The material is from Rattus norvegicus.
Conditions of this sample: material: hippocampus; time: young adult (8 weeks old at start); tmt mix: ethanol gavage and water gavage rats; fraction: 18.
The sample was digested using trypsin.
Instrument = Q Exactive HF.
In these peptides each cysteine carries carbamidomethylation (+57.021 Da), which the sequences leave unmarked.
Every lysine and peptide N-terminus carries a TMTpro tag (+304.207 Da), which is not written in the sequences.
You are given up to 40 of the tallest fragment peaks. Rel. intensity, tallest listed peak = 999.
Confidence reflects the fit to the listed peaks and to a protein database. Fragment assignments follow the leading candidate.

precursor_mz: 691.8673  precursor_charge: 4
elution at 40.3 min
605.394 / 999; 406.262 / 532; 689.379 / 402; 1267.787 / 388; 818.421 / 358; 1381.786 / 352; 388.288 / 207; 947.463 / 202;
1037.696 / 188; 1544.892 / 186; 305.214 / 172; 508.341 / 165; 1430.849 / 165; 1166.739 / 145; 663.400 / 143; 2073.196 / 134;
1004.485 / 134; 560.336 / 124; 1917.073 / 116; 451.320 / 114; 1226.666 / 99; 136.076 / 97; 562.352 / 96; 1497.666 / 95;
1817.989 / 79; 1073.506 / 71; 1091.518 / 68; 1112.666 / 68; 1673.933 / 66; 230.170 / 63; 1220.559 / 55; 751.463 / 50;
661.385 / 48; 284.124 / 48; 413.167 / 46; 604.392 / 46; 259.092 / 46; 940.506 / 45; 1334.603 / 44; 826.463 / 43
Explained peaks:
* 451.320 = y1 +K
* 508.341 = y2 +G
* 605.394 = y3 +P
* 1037.696 = y4 +K
* 1166.739 = y5 +E
* 1267.787 = y6 +T
* 1430.849 = y7 +Y
* 1544.892 = y8 +N
* 1673.933 = y9 +E
* 1817.989 = y11 +GS
* 406.262 = b1 +T
* 560.336 = b3 +PG
* 689.379 = b4 +E
* 818.421 = b5 +E
* 947.463 = b6 +E
* 1004.485 = b7 +G
* 1091.518 = b8 +S
* 1220.559 = b9 +E
* 1334.603 = b10 +N
* 1497.666 = b11 +Y
* 1073.506 = b8-H2O
* 661.385 = a4
* 259.092 = internal EE
* 284.124 = internal PGE
* 413.167 = internal PGEE
* 562.352 = internal EK
* 663.400 = internal TEK
* 826.463 = internal YTEK
* 136.076 = imm(Y)
* 305.214 = cleaved tag
Best candidate: TPGEEEGSENYTEKPGK [0.99]
Formula: C101[13C]21H193N23[15N]6O42
Theoretical neutral mass: 2763.4385 Da
Matched intensity: 82%
Cleavages seen: 15 of 16
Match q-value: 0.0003